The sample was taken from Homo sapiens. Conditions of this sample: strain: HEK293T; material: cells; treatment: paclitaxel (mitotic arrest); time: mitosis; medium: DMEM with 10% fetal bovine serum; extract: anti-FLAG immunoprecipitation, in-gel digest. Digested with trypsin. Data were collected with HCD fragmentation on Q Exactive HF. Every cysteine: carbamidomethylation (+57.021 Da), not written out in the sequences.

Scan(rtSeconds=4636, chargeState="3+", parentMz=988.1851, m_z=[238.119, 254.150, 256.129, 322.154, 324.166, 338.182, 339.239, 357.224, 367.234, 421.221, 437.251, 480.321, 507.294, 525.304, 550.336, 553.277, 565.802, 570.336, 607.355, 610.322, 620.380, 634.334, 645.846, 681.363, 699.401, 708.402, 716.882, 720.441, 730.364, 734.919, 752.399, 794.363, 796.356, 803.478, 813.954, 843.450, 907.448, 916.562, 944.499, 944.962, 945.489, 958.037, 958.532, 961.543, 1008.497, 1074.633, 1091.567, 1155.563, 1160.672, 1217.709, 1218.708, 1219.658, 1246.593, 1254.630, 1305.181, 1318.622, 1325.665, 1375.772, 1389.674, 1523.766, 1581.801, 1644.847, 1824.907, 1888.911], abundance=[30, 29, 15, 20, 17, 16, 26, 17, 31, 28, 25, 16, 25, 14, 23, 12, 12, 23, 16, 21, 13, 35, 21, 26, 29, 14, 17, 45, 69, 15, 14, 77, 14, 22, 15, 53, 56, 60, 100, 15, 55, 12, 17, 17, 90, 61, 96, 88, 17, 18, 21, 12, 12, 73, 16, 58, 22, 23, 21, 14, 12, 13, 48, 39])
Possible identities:
* GTPVGLIVSHLPFGPTAYFTLCNVVM(+15.99)R - 0.99
Chemical formula: C136H212N34O36S2; Monoisotopic mass: 2961.5245 Da; Precursor error: +3.0 ppm; Matched intensity: 70%; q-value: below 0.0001; Taxon: Homo sapiens; Neutral mass: 2961.533 Da; Order not fixed by the main ion series: G1-P3, V4-L6, I7-H10, P12-G14, P15-T16, N23-V24, M26-R27
Peak identities: 322.154 y2 | 421.221 y3 | 634.334 y5 | 794.363 y6 | 907.448 y7 | 1008.497 y8 | 1155.563 y9 | 1318.622 y10 | 1389.674 y11 | 1888.911 y16 | 944.962 y16++ | 256.129 b3 | 525.304 b6 | 961.543 b10 | 1074.633 b11 | 1375.772 b14 | 357.224 y3-CH4SO | 570.336 y5-CH4SO | 730.364 y6-CH4SO | 843.450 y7-CH4SO | 944.499 y8-CH4SO | 1091.567 y9-CH4SO | 1254.630 y10-CH4SO | 1325.665 y11-CH4SO | 1523.766 y13-CH4SO | 1824.907 y16-CH4SO | 238.119 b3-H2O | 507.294 b6-H2O | 620.380 b7-H2O | 813.954 b17-H2O++ | 254.150 internal-PVG | 324.166 internal-VSH | 338.182 internal-SHL | 367.234 internal-PVGL | 437.251 internal-IVSH | 480.321 internal-PVGLI